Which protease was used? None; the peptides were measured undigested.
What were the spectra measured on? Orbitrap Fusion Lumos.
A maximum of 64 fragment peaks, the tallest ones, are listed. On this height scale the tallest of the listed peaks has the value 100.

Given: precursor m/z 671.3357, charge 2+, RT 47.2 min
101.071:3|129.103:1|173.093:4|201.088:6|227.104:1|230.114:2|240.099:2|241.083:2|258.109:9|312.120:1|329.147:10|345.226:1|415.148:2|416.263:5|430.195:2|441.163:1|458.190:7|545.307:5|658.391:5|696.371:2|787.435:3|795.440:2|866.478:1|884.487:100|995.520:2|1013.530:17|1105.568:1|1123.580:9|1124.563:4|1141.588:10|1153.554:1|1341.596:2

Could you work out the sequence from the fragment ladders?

Charge 2+ and m/z 671.3357 put the neutral mass of the precursor at 1340.657 Da.

y series | from C-terminus | start H2O + H+ (19.018):
y(n) 345.226: +326.208 = a gap of unknown composition
y(n) 416.263: +71.037 = A
y(n) 545.307: +129.044 = E
y(n) 658.391: +113.084 = L/I
y(n) 787.435: +129.044 = E
y(n) 884.487: +97.052 = P
y(n) 1013.530: +129.043 = E
y(n) 1141.588: +128.058 = Q
Step from the last y ion to MH+: 200.08 = a gap, perhaps A + E, or C + P

Series: b; read from: N-terminus; start: a proton (1.007):
b2 201.088: +200.081 = a gap, perhaps A + E, or C + P
b3 329.147: +128.059 = Q
b4 458.190: +129.043 = E
b(n) 1153.554: +695.364 = a gap of unknown composition
The whole peptide (MH+ - H2O) lies 170.10 above the last b ion, matching a gap, perhaps A + V, or G + L/I

From b 1153.554, y 345.226 and the neutral mass: 156.11 = R

Reading, N- to C-terminus: [200.081 Da]QEPELEAR[170.10 Da] (unresolved stretches are given as masses). Leu and Ile weigh the same, so both are written L.

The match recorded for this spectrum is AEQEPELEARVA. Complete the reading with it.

200.081: AE, 200.080 by calculation
170.10: VA, 170.106 by calculation
Its calculated mass is 1340.657 Da, and the precursor gives 1340.657.

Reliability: confident, 99%
Interpreted peaks: imm Q = 101.071; a2 = 173.093; b2 = 201.088; int. EP = 227.104; int. EQ-28 = 230.114; int. EQ-18 = 240.099; int. EQ = 258.109; b3-17 = 312.120; b3 = 329.147; y3 = 345.226; y4 = 416.263; a4 = 430.195; b4-17 = 441.163; b4 = 458.190; y5 = 545.307; y6 = 658.391; int. PELEAR = 696.371; y7 = 787.435; y8-18 = 866.478; y8 = 884.487; y9-18 = 995.520; y9 = 1013.530; y10-18 = 1123.580; y10-17 = 1124.563; y10 = 1141.588; b10 = 1153.554